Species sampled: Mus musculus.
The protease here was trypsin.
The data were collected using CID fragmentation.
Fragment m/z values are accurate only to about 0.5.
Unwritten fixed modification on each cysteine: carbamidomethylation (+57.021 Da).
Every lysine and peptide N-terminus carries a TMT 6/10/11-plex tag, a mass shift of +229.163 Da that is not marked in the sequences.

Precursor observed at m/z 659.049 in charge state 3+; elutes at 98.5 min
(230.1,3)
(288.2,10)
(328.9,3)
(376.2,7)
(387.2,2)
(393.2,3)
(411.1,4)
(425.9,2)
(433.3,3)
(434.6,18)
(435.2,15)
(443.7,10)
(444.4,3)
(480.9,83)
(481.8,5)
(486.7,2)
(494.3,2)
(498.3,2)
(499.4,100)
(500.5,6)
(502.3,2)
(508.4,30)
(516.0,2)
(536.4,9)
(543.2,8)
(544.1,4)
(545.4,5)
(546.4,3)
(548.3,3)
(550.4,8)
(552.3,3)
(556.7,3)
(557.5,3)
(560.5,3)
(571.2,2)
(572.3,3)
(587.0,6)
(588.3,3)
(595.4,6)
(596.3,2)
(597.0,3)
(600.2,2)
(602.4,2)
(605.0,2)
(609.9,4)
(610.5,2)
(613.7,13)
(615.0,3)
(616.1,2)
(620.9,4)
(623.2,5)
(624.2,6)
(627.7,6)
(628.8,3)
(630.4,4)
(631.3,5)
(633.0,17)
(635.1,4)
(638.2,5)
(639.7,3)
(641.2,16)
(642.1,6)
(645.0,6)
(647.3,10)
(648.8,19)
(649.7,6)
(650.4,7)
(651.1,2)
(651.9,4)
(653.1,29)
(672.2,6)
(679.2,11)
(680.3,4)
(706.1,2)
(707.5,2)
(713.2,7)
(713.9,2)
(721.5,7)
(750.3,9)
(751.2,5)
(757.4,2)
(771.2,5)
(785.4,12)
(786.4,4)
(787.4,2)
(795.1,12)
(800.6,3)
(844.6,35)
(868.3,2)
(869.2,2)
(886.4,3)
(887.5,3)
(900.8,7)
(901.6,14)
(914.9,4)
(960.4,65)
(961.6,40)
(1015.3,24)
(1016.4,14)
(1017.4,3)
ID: VTLIETEPLAEYVIR
Certainty: near certain
Runners-up: -
Calculated mass: 1974.1240 Da
Share of listed intensity explained: 61%
Bonds covered: 9 of 14
Protein: Receptor-type tyrosine-protein phosphatase T (Ptprt, Q99M80)
Residues: 1026-1040
Species: Mus musculus
Neutral mass: 1974.125 Da
Stretches of unproven order: V1-L3, I4-E5, P8-L9, I14-R15
Labelled peaks: 499.4 [b7-H2O^2+], 480.9 [y8^2+], 960.4 [y8], 961.6 [y8 M+1], 844.6 [b13^2+], 508.4 [b7^2+], 653.1 [prec-H2O^3+], 1015.3 [b7], 648.8 [b10^2+], 1016.4 [b7 M+1], 613.7 [b9^2+], 785.4 [b5], 795.1 [b12^2+], 679.2 [y5], 443.7 [b6^2+], 288.2 [y2], 750.3 [y6], 543.2 [b3], 550.4 [y4], 751.2 [y6 M+1], 786.4 [b5 M+1], 680.3 [y5 M+1], 886.4 [b6], 387.2 [y3]